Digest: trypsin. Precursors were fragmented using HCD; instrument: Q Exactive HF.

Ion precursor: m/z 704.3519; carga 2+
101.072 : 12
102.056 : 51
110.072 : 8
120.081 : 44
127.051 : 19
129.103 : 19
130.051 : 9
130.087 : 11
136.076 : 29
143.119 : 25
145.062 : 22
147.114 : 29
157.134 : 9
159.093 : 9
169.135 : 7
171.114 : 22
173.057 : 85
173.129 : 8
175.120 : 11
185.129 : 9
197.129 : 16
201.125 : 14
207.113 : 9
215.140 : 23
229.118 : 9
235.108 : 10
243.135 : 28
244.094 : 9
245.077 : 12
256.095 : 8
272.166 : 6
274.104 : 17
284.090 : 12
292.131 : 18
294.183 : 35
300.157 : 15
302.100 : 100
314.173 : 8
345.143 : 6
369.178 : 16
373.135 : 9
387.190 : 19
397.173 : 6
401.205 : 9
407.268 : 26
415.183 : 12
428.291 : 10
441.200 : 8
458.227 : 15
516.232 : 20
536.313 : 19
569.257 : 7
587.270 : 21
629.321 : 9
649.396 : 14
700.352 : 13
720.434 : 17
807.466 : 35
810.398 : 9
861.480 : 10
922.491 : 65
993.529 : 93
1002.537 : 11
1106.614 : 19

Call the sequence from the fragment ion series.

Taking the precursor at m/z 704.3519 with its charge of 2+, we get a neutral mass of 1406.689 Da.

y ions in order from the C-terminus, measured from water plus a proton (19.018):
y1 147.114: +128.096 = K
y2 294.183: +147.069 = F
y3 407.268: +113.085 = L/I
y4 536.313: +129.045 = E
y5 649.396: +113.083 = L/I
y6 720.434: +71.038 = A
y7 807.466: +87.032 = S
y8 922.491: +115.025 = D
y9 993.529: +71.038 = A
y10 1106.614: +113.085 = L/I
Gap from the last y ion to MH+: 301.08 = an unresolved gap

b series from the N-terminal end, starting value H+ (1.007):
b2 173.057: +172.050 = a gap consistent with D + G
b3 302.100: +129.043 = E
b4 415.183: +113.083 = L/I

Combined: (172.050 Da)ELADSALELFK. These steps give only the mass of each gap. Each L may be isoleucine.

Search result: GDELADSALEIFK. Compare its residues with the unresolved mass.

GD weighs 172.048, for the gap of 172.050.
Peptide mass: 1406.693 Da (calculated).

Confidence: probable
Assignments: E immonium (102.056) | F immonium (120.081) | y1-H2O+ (129.103) | y1-NH3+ (130.087) | a2+ (145.062) | y1+ (147.114) | internal LA-CO (157.134) | b2+ (173.057) | internal LA (185.129) | internal EL-CO (215.140) | internal EL (243.135) | internal DE (245.077) | a3+ (274.104) | b3-H2O+ (284.090) | y2+ (294.183) | internal LAD (300.157) | b3+ (302.100) | internal ELA (314.173) | internal ADSA (345.143) | a4+ (387.190) | b4-H2O+ (397.173) | internal SALE (401.205) | y3+ (407.268) | b4+ (415.183) | y4+ (536.313) | y5+ (649.396) | y6+ (720.434) | y7+ (807.466) | y8+ (922.491) | y9+ (993.529) | y10+ (1106.614)